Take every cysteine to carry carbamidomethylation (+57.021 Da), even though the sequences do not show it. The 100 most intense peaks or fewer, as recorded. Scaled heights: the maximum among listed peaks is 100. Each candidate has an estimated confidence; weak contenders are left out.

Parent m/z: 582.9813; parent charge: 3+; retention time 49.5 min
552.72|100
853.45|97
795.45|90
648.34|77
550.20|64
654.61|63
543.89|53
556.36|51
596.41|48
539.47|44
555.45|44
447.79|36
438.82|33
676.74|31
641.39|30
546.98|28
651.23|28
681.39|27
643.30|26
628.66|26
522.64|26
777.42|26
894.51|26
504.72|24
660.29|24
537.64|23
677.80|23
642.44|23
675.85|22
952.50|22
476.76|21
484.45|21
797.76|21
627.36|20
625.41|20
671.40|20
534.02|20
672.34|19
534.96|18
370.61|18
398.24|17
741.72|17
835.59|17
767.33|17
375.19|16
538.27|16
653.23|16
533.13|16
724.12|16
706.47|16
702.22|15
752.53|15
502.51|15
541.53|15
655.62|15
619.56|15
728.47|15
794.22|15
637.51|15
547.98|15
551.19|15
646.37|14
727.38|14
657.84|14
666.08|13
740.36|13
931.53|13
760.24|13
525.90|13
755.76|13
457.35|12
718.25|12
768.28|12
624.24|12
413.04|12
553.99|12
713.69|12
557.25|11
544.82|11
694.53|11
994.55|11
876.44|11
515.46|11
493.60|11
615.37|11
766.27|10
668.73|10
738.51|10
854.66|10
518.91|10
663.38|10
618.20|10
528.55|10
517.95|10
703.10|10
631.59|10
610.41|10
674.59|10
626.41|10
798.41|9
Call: VSLQQSPLVM(ox)SSVVEK
ID confidence: 0.99
Formula: C75H131N19O26S
Calculated mass: 1745.9233 Da
Error: -0.7 ppm
Bond coverage: 8 of 15
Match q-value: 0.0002
Neutral mass: 1745.922 Da
Residues whose order the peaks leave open: V1-Q5, V14-K16
Peak annotations: 552.72: y10++, 853.45: b8+, 795.45: y7+, 648.34: y6+, 550.20: b10++, 556.36: b5+, 596.41: y11++, 447.79: y8++, 643.30: b6+, 777.42: y7-H2O+, 894.51: y8+, 952.50: b9+, 476.76: b9++, 375.19: y3+, 538.27: b5-H2O+, 637.51: b12++, 740.36: b7+, 557.25: b5+ M+1

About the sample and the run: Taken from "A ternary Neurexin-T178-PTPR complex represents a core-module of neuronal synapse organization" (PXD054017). The study's record names Mus musculus and Rattus norvegicus. Recorded for this sample: material: brain membrane fraction; treatment: affinity purification with anti-NRX1A; method: Orbitrap Elite, CID top10. Protease used: trypsin. Fragmentation by CID. Expect fragment mass errors of up to 0.5 m/z.